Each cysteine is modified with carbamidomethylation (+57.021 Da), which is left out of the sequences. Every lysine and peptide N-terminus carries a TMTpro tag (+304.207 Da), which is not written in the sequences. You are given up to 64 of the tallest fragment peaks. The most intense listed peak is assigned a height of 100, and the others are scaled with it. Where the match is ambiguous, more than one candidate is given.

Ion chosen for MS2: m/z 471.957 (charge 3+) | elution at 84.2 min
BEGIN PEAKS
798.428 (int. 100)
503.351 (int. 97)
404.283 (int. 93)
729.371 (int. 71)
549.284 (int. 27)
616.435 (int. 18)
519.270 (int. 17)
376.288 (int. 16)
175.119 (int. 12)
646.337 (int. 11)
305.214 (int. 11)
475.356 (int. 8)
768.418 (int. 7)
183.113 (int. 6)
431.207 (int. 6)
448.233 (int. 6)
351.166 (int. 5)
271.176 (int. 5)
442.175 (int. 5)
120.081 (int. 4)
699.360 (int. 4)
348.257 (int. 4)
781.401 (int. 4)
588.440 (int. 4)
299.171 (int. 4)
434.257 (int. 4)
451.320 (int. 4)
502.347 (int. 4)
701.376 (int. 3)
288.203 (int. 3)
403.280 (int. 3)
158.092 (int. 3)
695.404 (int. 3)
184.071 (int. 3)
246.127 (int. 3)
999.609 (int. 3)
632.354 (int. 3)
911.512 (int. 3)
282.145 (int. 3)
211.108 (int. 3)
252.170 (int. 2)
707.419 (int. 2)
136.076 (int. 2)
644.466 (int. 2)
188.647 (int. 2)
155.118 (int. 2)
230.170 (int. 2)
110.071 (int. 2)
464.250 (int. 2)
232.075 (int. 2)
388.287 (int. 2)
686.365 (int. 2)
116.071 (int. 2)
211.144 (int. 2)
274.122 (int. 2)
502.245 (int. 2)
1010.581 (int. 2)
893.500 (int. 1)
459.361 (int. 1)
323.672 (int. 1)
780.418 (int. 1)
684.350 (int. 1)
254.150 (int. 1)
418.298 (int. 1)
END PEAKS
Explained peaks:
y(1) +R: 175.119
y(2) +L: 288.203
y(3) +C: 448.233
y(4) +A: 519.270
y(5) +L: 632.354
y(6) +S[-18.0106]: 701.376
y(7) +P: 798.428
y(8) +L: 911.512
y(9) +V: 1010.581
b(1) +V: 404.283
b(2) +V: 503.351
b(3) +L: 616.435
y(1)-NH3: 158.092
y(2)-NH3: 271.176
y(3)-NH3: 431.207
y(4)-NH3: 502.245
y(6)-NH3: 684.350
y(7)-H2O: 780.418
y(7)-NH3: 781.401
y(8)-H2O: 893.500
a(1): 376.288
a(2): 475.356
a(3): 588.440
internal-S[-18.0106]L-CO: 155.118
internal-S[-18.0106]L: 183.113
internal-LP: 211.144
internal-AC: 232.075
internal-CL-CO: 246.127
internal-S[-18.0106]LA: 254.150
internal-CL: 274.122
intact tag: 305.214
Putative peptide: VVLPS[-18.0106]LACLR (0.90)
Elemental formula: C58[13C]7H113N15[15N]2O15S | Calculated mass: 1412.8498 Da | Bonds covered: 9 of 9 | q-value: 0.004 | Measured neutral mass: 1412.849 Da | Order not fixed by the main ion series: none

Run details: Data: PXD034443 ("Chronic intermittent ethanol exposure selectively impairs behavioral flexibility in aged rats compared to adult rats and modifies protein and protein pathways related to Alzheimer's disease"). Material from Rattus norvegicus was analysed. Sample conditions: material: hippocampus; time: aged (70 weeks old at start); tmt mix: ethanol gavage and water gavage rats; fraction: 21. Proteins were cut into peptides with trypsin. Measured on Q Exactive HF.